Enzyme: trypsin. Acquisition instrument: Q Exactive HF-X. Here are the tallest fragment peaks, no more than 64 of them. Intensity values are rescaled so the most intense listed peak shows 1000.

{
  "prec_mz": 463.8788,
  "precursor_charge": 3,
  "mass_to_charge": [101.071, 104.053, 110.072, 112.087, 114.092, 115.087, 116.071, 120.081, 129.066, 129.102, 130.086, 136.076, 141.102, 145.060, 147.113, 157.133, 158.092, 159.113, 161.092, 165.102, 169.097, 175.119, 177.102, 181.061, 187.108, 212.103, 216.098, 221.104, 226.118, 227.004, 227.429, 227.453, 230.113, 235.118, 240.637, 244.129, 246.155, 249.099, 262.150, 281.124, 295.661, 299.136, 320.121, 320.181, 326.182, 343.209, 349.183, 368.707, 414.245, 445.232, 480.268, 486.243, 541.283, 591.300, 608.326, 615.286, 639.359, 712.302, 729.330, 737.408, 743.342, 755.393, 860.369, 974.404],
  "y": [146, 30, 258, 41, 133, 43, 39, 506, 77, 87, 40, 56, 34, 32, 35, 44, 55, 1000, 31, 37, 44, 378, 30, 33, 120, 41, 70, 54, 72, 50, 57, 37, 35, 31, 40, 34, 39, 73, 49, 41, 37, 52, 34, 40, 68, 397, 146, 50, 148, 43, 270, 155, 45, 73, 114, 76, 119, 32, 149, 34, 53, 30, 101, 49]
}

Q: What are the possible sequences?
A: SVGATNMNEHSSR
Conf.: very high

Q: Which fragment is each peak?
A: {"y1": 175.119, "y2": 262.150, "y3": 349.183, "y4": 486.243, "y5": 615.286, "y6": 729.330, "y7": 860.369, "y8": 974.404, "b2": 187.108, "b3": 244.129, "y1-NH3": 158.092, "y6-NH3": 712.302, "b2-H2O": 169.097, "b3-H2O": 226.118, "a2": 159.113, "internal-GA-CO": 101.071, "internal-GA": 129.066, "internal-GAT-H2O": 212.103, "internal-TN": 216.098, "internal-GAT": 230.113, "M immonium": 104.053, "H immonium": 110.072, "R-NH3 immonium": 112.087}

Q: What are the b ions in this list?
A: b2 and b3.